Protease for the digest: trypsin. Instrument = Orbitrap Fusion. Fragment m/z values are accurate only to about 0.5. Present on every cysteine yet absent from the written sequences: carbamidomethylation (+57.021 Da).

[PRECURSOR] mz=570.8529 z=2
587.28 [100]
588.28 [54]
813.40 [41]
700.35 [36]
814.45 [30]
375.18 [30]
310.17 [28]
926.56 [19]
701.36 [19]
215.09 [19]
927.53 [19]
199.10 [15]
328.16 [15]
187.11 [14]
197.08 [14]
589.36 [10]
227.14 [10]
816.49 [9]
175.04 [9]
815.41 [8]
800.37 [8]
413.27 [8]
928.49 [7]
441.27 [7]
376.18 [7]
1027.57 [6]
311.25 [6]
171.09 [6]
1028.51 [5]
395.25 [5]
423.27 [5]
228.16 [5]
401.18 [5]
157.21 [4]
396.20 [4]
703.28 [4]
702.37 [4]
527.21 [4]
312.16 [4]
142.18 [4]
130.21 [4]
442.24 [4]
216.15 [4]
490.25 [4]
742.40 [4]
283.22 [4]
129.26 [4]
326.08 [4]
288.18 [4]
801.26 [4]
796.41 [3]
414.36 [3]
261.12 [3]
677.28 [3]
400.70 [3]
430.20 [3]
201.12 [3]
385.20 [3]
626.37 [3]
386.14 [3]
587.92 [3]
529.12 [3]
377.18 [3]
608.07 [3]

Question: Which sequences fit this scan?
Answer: LTILIPDSLR, very strong

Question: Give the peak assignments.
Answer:
y1 175.04
a2 187.11
b2-H2O 197.08
b2 215.09
y2 288.18
b3-H2O 310.17
b3 328.16
y3 375.18
y3 iso1 376.18
a4 413.27
b4-H2O 423.27
b4 441.27
y4 490.25
y5 587.28
y6 700.35
y6 iso1 701.36
y7-NH3 796.41
y7 813.40
y8 926.56
y9 1027.57